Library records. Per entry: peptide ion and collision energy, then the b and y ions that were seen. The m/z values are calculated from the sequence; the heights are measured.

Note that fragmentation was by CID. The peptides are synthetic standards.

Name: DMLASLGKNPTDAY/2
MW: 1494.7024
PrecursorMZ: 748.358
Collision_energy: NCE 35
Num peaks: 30
247.0747 3 b2
253.1183 5 y2
360.1588 4 b3
368.1452 2 y3
431.1959 6 b4
469.1929 1 y4
514.2657 3 b10(2+)
518.2279 8 b5
533.2642 3 y10(2+)
564.7896 3 b11(2+)
566.2457 37 y5
568.7828 8 y11(2+)
622.3030 31 b12(2+)
625.3248 6 y12(2+)
631.3120 23 b6
657.8215 100 b13(2+)
680.2886 14 y6
688.3334 11 b7
690.8450 12 y13(2+)
808.3835 11 y7
816.4284 13 b8
865.4050 62 y8
930.4713 37 b9
978.4891 16 y9
1027.5240 1 b10
1065.5211 15 y10
1128.5718 11 b11
1136.5582 6 y11
1243.5988 17 b12
1314.6359 4 b13

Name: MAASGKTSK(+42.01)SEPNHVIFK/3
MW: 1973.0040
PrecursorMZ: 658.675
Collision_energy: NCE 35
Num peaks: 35
203.0849 5 b2
274.1220 5 b3
294.1812 5 y2
361.1540 2 b4
407.2653 4 y3
418.1755 2 b5
427.7478 19 y7(2+)
452.7315 2 b9(2+)
496.2475 2 b10(2+)
506.3337 3 y4
535.7851 3 y9(2+)
546.2704 6 b6
560.7688 3 b11(2+)
609.2952 4 b12(2+)
620.8379 3 y10(2+)
643.3926 7 y5
647.3181 10 b7
714.8777 5 y12(2+)
734.8461 7 b14(2+)
757.4355 3 y6
778.9252 5 y13(2+)
784.3803 8 b15(2+)
807.4359 20 y14(2+)
840.9223 20 b16(2+)
850.9520 27 y15(2+)
854.4883 34 y7
886.4705 100 y16(2+)
904.4557 4 b9
914.4565 11 b17(2+)
921.9891 48 y17(2+)
983.5309 3 y8
991.4877 2 b10
1070.5629 5 y9
1120.5303 5 b11
1428.7482 1 y12

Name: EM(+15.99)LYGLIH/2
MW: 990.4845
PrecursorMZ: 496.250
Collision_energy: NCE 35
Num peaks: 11
156.0768 6 y1
269.1608 22 y2
277.0853 36 b2
358.2105 6 y6(2+)
382.2449 11 y3
390.1693 3 b3
431.7282 3 y7(2+)
439.2664 100 y4
602.3297 48 y5
715.4138 57 y6
836.4222 2 b7

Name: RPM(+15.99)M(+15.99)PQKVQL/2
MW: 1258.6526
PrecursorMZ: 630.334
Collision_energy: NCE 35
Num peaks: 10
260.1605 21 y2
359.2289 14 y3
487.3239 29 y4
500.7570 100 b8(2+)
548.2319 21 b4
564.7863 64 b9(2+)
712.4352 7 y6
773.3433 36 b6
901.4382 29 b7
1000.5067 57 b8

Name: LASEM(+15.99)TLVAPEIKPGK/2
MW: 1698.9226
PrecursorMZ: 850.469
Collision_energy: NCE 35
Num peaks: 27
301.1870 23 y3
401.2031 1 b4
429.2820 14 y4
542.3661 17 y5
548.2385 2 b5
576.8530 1 y11(2+)
649.2861 4 b6
650.3707 7 y12(2+)
671.4086 3 y6
700.3787 2 b13(2+)
714.8920 5 y13(2+)
758.4080 23 y14(2+)
762.3702 11 b7
768.4614 100 y7
777.4158 3 b15(2+)
793.9266 6 y15(2+)
839.4985 91 y8
861.4387 11 b8
932.4758 27 b9
938.5670 62 y9
1051.6510 19 y10
1152.6987 16 y11
1158.5710 10 b11
1271.6552 15 b12
1299.7341 7 y12
1399.7501 9 b13
1553.8243 2 b15